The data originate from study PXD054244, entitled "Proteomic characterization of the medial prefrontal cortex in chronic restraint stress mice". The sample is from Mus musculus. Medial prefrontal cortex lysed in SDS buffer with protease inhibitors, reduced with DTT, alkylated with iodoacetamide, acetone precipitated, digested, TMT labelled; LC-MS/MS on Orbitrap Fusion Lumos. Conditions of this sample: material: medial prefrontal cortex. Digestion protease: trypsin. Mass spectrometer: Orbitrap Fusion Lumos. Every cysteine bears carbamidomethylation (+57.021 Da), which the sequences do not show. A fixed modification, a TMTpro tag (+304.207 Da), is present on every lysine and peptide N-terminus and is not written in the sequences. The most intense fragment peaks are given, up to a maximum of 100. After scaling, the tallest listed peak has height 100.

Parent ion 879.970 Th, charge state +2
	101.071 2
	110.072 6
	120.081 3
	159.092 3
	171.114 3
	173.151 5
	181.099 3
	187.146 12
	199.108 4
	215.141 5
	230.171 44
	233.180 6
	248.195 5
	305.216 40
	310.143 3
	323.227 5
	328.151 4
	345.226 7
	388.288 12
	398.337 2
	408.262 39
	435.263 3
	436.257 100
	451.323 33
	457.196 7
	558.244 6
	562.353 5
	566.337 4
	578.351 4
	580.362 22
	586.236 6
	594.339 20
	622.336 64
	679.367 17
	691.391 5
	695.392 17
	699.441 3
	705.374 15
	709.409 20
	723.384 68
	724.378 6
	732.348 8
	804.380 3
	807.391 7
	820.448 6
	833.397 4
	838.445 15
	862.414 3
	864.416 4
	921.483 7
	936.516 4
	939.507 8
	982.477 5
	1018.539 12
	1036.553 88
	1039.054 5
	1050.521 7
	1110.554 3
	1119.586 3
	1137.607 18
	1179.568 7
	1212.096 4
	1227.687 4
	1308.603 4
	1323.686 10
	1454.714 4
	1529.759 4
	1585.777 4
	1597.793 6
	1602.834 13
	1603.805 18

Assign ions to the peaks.
| m/z | ion |
|---|---|
| 436.26 | b1 |
| 1036.55 | y6 |
| 723.38 | b3 |
| 622.34 | b2 |
| 305.22 | whole tag |
| 408.26 | a1 |
| 451.32 | y1 |
| 580.36 | y2 |
| 594.34 | a2 |
| 709.41 | y3 |
| 1137.61 | y7 |
| 695.39 | a3 |
| 838.45 | y4 |
| 705.37 | b3-H2O |
| 1018.54 | y6-H2O |
| 1323.69 | y8 |
| 939.51 | y5 |
| 1050.52 | b6 |
| 921.48 | b5 |
| 457.20 | PTEE internal |
| 1179.57 | b7 |
| 820.45 | b4 |
| 586.24 | PTEEE internal |
| 691.39 | y3-H2O |
| 562.35 | y2-H2O |
| 199.11 | TP internal |
| 1308.60 | b8 |
| 328.15 | PTE internal |
| 1119.59 | y7-H2O |
| 159.09 | immonium W |
| 171.11 | TP-CO internal |
| 310.14 | PTE-H2O internal |
| 181.10 | TP-H2O internal |

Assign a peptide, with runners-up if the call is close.
MWTPTEEEK, 99%

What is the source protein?
Dedicator of cytokinesis protein 3 (Dock3, Q8CIQ7), residues 1 to 9.